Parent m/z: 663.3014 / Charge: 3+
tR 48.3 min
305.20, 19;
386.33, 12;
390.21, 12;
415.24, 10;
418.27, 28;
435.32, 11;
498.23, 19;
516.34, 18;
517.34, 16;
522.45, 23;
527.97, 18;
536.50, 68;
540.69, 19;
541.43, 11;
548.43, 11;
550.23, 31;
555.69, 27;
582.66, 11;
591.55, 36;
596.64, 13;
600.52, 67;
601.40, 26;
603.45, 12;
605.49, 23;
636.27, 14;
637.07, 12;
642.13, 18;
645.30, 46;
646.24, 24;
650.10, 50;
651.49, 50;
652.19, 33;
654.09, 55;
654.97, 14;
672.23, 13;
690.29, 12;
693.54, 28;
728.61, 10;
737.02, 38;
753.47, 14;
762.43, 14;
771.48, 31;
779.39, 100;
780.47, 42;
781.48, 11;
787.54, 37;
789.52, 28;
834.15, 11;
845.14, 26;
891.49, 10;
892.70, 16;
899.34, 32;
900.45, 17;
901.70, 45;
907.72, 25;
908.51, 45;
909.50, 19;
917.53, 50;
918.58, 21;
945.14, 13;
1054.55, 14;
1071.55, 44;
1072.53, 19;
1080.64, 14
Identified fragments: 305.20 is y2-NH3 | 386.33 is b8-H2O^2+ | 390.21 is y6^2+ | 415.24 is b4 | 418.27 is y3-NH3 | 435.32 is y3 | 516.34 is b5 | 536.50 is y8^2+ | 550.23 is y4 | 600.52 is y9^2+ | 603.45 is b6 | 605.49 is b11^2+ | 650.10 is y10^2+ | 693.54 is y11^2+ | 737.02 is y12^2+ | 762.43 is y6-NH3 | 779.39 is y6 | 780.47 is y6 isotope | 787.54 is y13^2+ | 789.52 is b8 | 834.15 is b15^2+ | 845.14 is y14^2+ | 901.70 is y15^2+ | 907.72 is b16^2+ | 908.51 is y7 | 909.50 is y7 isotope | 917.53 is b9 | 918.58 is b9 isotope | 945.14 is y16^2+ | 1071.55 is y8 | 1072.53 is y8 isotope | 1080.64 is b10
Candidates:
* VSIDTSSVQYENDDLM[Oxidation]R (confidence 99%)
Cleavages seen: 15 of 16
Protein: Formate acetyltransferase (plfB, Q189V5)
Residues: 379-395
Precursor neutral mass: 1986.882 Da

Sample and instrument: Source organism: Clostridioides difficile 630. Recorded for this sample: strain: 630Δerm; material: cells; extract: cytosolic protein fraction; medium: brain heart infusion (BHI) complex medium; time: late exponential phase; internal standard: 15N-labelled cells grown on 15N-CDCM. The digest was prepared with trypsin. Mass spectrometer: LTQ Orbitrap Velos. Fragmentation method: CID. MS2 resolution: low (0.5 m/z tolerance).